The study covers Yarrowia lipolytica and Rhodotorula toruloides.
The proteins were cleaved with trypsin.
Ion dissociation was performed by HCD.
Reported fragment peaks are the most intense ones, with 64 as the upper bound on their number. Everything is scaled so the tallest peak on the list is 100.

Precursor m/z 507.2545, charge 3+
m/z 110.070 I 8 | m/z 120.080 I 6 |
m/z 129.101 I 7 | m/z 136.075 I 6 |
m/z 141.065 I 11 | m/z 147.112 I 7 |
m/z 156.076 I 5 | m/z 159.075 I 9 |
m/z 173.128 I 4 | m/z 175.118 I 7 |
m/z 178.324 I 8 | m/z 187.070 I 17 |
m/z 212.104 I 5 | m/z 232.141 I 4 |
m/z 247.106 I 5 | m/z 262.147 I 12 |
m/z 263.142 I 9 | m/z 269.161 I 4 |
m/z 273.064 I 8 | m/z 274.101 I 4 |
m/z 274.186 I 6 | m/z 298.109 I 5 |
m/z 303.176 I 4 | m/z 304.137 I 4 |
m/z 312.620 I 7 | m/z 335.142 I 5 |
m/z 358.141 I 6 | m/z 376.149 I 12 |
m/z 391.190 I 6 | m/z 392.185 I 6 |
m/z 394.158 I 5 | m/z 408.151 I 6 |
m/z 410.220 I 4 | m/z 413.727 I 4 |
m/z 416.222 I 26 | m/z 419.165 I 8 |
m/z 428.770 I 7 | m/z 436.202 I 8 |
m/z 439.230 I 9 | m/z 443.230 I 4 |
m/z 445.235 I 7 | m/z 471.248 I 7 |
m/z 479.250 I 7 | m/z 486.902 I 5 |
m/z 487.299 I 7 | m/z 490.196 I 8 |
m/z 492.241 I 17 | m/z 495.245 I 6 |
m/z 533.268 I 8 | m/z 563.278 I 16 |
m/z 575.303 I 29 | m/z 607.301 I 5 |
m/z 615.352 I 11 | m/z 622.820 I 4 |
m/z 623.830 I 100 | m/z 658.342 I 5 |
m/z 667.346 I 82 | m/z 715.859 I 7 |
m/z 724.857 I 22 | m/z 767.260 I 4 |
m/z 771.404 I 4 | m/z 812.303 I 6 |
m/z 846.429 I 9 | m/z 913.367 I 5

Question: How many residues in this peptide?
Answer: 14 residues long.

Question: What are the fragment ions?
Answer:
y1 +R	175.118
y2 +S	262.147
y3 +E	391.190
y4 +T	492.241
y5 +A	563.278
y8 +PSV	846.429
y10++ +FR	575.303
y11++ +P	623.830
y11+++	416.222
y12++ +S	667.346
y12+++	445.235
y13++ +D	724.857
b2 +AD	187.070
b3 +S	274.101
y12-H2O++	658.342
y13-H2O++	715.859
a2	159.075
imm F	120.080

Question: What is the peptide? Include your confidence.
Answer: ADSPFRPSVATESR
Probability correct: 0.99